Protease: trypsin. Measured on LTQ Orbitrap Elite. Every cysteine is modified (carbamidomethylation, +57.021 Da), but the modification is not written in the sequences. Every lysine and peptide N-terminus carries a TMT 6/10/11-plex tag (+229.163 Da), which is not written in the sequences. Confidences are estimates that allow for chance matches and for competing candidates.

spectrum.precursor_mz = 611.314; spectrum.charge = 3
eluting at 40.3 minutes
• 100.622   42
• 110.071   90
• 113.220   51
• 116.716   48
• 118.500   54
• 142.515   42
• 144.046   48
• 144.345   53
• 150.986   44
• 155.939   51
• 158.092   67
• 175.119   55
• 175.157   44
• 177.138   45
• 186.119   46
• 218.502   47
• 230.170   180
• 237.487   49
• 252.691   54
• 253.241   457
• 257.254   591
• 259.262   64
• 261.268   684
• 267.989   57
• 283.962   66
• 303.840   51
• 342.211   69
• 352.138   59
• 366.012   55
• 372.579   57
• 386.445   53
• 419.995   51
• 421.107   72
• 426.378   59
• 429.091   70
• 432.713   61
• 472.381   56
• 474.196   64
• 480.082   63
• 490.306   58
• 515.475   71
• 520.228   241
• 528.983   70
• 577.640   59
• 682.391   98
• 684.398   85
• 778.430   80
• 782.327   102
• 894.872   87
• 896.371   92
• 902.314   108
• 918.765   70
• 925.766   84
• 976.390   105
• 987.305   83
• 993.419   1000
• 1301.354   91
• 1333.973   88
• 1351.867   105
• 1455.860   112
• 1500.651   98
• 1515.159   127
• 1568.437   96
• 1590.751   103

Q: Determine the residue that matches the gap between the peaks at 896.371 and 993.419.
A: A gap of 97.048 fits proline (P), residue mass 97.053.

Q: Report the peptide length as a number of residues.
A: It contains 11 residues.

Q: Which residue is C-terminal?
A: Arginine, i.e. R.

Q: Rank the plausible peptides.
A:
#1 KHDPNFDANCR, probability 98%

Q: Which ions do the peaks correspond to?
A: y8 (993.419) | y4 (520.228) | intact tag (230.170) | y8-NH3 (976.390) | y6 (782.327) | y7 (896.371) | H immonium (110.071) | y1-NH3 (158.092) | DPNF internal (474.196) | y1 (175.119)

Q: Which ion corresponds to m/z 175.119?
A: The ion y1 gives the peak at m/z 175.119; it corresponds to the last residue (R), charge 1+.

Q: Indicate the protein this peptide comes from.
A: Golgi apparatus protein 1 (MGAL_10B091160, A0A8B6HJY5), residues 911 to 921.